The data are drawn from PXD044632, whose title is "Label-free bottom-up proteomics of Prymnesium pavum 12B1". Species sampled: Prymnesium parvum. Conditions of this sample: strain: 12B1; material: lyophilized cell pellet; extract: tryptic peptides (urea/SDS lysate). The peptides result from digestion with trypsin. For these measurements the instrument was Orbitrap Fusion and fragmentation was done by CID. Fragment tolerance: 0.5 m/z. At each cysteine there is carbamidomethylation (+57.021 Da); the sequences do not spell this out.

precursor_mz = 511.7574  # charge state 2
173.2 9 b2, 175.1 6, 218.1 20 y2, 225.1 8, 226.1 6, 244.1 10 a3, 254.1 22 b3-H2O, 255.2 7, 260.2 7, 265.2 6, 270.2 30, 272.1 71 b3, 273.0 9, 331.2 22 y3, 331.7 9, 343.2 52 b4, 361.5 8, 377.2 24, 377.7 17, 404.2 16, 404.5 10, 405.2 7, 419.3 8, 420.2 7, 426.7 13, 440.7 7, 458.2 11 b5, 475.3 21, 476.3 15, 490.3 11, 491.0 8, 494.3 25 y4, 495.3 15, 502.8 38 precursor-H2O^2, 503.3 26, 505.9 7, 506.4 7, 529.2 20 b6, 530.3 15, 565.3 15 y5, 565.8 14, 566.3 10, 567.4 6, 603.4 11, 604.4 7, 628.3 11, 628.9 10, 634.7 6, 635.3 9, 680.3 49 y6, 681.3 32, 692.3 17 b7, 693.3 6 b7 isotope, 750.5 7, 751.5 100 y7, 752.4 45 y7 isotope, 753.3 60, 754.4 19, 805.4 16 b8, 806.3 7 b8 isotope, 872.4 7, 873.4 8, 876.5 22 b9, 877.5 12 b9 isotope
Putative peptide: (fo)-GSVADAYLAK (strong)
Modifications: formylation on the N-terminus
Calculated monoisotopic mass: 1021.5080 Da
Cleavages seen: 8 of 9
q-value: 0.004
Organism: Prymnesium parvum
Neutral mass: 1021.500 Da